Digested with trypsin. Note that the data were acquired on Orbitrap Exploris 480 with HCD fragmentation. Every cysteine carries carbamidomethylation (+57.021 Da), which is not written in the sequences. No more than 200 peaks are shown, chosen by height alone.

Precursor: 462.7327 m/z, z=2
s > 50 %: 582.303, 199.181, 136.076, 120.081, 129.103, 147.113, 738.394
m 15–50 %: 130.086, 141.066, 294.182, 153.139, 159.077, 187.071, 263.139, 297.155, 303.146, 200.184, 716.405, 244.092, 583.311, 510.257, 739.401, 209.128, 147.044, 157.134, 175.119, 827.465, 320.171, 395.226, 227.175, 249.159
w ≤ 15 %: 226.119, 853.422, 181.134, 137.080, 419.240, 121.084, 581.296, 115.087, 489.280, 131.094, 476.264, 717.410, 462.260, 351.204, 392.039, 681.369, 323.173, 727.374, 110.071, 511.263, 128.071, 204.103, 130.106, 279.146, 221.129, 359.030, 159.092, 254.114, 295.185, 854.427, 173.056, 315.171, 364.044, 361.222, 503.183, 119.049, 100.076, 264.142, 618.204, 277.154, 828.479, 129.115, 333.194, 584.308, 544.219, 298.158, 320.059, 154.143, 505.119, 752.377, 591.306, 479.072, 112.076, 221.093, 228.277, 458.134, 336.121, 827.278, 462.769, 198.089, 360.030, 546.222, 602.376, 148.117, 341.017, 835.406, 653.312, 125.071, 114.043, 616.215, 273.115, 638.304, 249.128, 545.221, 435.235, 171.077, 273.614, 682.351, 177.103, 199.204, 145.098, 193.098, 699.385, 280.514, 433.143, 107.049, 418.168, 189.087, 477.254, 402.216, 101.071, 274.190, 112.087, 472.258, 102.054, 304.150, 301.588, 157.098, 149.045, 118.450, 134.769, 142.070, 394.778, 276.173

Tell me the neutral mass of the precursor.
923.451 Da = 2 × (m/z − 1.00728).

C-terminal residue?
Phenylalanine, i.e. F.

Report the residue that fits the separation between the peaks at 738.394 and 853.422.
The interval measures 115.028 and matches aspartate (D), residue mass 115.027.

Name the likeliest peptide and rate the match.
ADGVYRPF (99%)

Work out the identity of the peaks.
112.087 = Imm-R-NH3; 120.081 = Imm-F; 121.084 = Imm-F M+1; 129.115 = Imm-R; 136.076 = Imm-Y; 137.080 = Imm-Y M+1; 159.077 = a2; 187.071 = b2; 244.092 = b3; 263.139 = y2; 264.142 = y2 M+1; 402.216 = y3-NH3; 419.240 = y3; 476.264 = int. GVYR; 582.303 = y4; 583.311 = y4 M+1; 681.369 = y5; 738.394 = y6; 739.401 = y6 M+1; 835.406 = y7-H2O; 853.422 = y7; 854.427 = y7 M+1